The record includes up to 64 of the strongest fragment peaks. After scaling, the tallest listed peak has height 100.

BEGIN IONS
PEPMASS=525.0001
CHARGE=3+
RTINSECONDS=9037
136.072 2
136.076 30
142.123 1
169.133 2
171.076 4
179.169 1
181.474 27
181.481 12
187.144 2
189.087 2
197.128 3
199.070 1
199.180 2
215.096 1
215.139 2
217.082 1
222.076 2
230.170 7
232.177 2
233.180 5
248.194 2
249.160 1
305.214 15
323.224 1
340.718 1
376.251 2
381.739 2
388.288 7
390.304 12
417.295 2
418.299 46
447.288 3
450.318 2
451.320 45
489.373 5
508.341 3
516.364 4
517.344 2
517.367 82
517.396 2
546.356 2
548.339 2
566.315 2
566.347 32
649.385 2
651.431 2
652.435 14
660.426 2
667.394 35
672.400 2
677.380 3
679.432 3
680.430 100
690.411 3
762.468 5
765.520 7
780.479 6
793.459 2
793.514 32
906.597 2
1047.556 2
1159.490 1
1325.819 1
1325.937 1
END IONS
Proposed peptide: [TMTpro]-LVYLLTDK[TMTpro] - 0.99
Modified residues: a TMTpro tag on the N-terminus and a TMTpro tag on K8 | Chemical formula: C62[13C]14H127N11[15N]4O19 | Explained intensity: 80% | Bonds covered: 7 of 7
Peak assignments: 136.08 (imm. Y) | 187.14 (internal LT-CO) | 189.09 (internal TD-CO) | 197.13 (internal LT-H2O) | 199.07 (internal TD-H2O) | 215.14 (internal LT) | 217.08 (internal TD) | 305.21 (tag ion) | 381.74 (y4-H2O++) | 390.30 (a1+) | 418.30 (b1+) | 447.29 (y5++) | 451.32 (y1+) | 489.37 (a2+) | 517.37 (b2+) | 548.34 (y2-H2O+) | 566.35 (y2+) | 649.39 (y3-H2O+) | 652.44 (a3+) | 667.39 (y3+) | 680.43 (b3+) | 762.47 (y4-H2O+) | 765.52 (a4+) | 780.48 (y4+) | 793.51 (b4+) | 906.60 (b5+)

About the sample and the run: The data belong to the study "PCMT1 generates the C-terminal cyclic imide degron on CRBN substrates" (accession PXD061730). The study covers Homo sapiens and Mus musculus. The sample: run type: fraction series; material: hippocampus; tmt channels: wild type and Crbn knockout mice (4 each); fraction: 10. The proteins underwent trypsin digestion. Spectra from Orbitrap Eclipse, fragmentation method HCD.